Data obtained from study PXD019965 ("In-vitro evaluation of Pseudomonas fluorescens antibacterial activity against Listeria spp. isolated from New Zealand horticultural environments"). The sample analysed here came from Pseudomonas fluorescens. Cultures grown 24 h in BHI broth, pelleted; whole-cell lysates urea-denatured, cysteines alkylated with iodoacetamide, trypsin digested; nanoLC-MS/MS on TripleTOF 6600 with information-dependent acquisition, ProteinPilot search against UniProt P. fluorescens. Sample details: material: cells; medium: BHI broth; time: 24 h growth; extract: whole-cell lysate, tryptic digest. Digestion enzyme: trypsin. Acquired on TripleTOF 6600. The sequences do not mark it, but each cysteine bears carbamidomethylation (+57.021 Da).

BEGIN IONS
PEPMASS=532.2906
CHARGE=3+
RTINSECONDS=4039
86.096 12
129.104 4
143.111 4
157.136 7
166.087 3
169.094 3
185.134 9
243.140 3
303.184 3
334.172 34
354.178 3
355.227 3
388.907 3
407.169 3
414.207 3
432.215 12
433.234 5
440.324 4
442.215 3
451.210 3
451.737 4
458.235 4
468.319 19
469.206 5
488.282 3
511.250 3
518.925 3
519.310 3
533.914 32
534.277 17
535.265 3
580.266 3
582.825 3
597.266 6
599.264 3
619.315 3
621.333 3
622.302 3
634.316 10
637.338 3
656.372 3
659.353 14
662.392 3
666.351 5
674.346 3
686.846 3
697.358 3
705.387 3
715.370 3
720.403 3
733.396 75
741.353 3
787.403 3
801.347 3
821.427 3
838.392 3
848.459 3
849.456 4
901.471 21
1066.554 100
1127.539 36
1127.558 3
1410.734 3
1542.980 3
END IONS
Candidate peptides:
* ALLGLPENQQVEGAR | 90%
Mods: none
Chemical formula: C68H115N21O23
Precursor mass error: +1.6 ppm
Measured neutral mass: 1593.850 Da
Residues whose order the peaks leave open: A1-L2, L3-G4, P6-N8, Q10-V11, E12-R15
Fragment assignments: 432.215 y4, 659.353 y6, 787.403 y7, 1127.539 y10, 1410.734 y13, 355.227 b4, 468.319 b5, 414.207 y4-H2O, 442.215 y8-H2O++, 697.358 y13-NH3++, 157.136 a2, 440.324 a5, 469.206 PENQ internal, 86.096 immonium L/I